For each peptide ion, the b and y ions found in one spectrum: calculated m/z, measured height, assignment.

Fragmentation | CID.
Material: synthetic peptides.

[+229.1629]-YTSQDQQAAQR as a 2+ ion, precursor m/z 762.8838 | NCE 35
{374.215, 40} (y3),
{393.234, 110} (b1),
{445.252, 40} (y4),
{494.281, 100} (b2),
{573.310, 50} (y5),
{581.313, 90} (b3),
{701.369, 1000} (y6),
{709.372, 110} (b4),
{816.396, 40} (y7),
{824.399, 990} (b5),
{944.454, 50} (y8),
{952.457, 30} (b6),
{1031.486, 120} (y9),
{1080.516, 100} (b7),
{1132.534, 300} (y10),
{1151.553, 120} (b8),
{1222.590, 70} (b9),
{1350.649, 100} (b10)

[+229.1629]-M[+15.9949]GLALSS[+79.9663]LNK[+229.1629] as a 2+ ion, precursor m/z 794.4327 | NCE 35
{376.276, 820} (y1),
{377.206, 400} (b1),
{429.220, 30} (y5^2+),
{434.227, 90} (b2),
{490.319, 310} (y2),
{521.281, 10} (y7^2+),
{547.311, 440} (b3),
{577.823, 10} (y8^2+),
{603.403, 1000} (y3),
{618.348, 410} (b4),
{731.432, 930} (b5),
{770.401, 390} (y4),
{818.464, 260} (b6),
{857.433, 310} (y5),
{970.517, 640} (y6),
{985.463, 80} (b7),
{1041.554, 250} (y7),
{1098.547, 90} (b8),
{1154.638, 60} (y8),
{1211.660, 510} (y9),
{1212.590, 320} (b9)

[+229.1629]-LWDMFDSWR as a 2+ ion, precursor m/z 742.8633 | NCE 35
{282.132, 20} (y4^2+),
{343.254, 140} (b1),
{361.198, 30} (y2),
{448.230, 760} (y3),
{529.334, 80} (b2),
{563.257, 40} (y4),
{571.740, 20} (y8^2+),
{644.361, 1000} (b3),
{710.326, 100} (y5),
{775.401, 100} (b4),
{841.366, 770} (y6),
{922.469, 100} (b5),
{956.393, 140} (y7),
{1037.496, 910} (b6),
{1124.528, 120} (b7),
{1142.472, 190} (y8),
{1310.608, 40} (b8)

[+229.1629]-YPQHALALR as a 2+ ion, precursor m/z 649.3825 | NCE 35
{359.240, 30} (y3),
{378.206, 151} (b4^2+),
{393.234, 364} (b1),
{413.724, 242} (b5^2+),
{453.269, 30} (y8^2+),
{470.266, 182} (b6^2+),
{490.286, 606} (b2),
{505.785, 242} (b7^2+),
{543.361, 61} (y5),
{562.327, 30} (b8^2+),
{618.345, 485} (b3),
{680.420, 61} (y6),
{755.404, 61} (b4),
{808.479, 242} (y7),
{826.441, 30} (b5),
{905.532, 1000} (y8),
{939.525, 61} (b6),
{1010.562, 61} (b7),
{1123.646, 182} (b8)

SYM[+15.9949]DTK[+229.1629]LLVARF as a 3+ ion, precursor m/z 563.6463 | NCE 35
{166.086, 20} (y1),
{251.103, 50} (b2),
{322.187, 60} (y2),
{393.224, 430} (y3),
{398.138, 60} (b3),
{486.239, 750} (b6^2+),
{492.293, 1000} (y4),
{513.165, 100} (b4),
{538.363, 190} (y7^2+),
{542.781, 800} (b7^2+),
{588.887, 110} (y8^2+),
{599.323, 570} (b8^2+),
{605.377, 520} (y5),
{614.213, 40} (b5),
{646.400, 380} (y9^2+),
{648.857, 480} (b9^2+),
{684.376, 100} (b10^2+),
{718.461, 720} (y6),
{719.918, 780} (y10^2+),
{762.426, 250} (b11^2+),
{971.471, 50} (b6)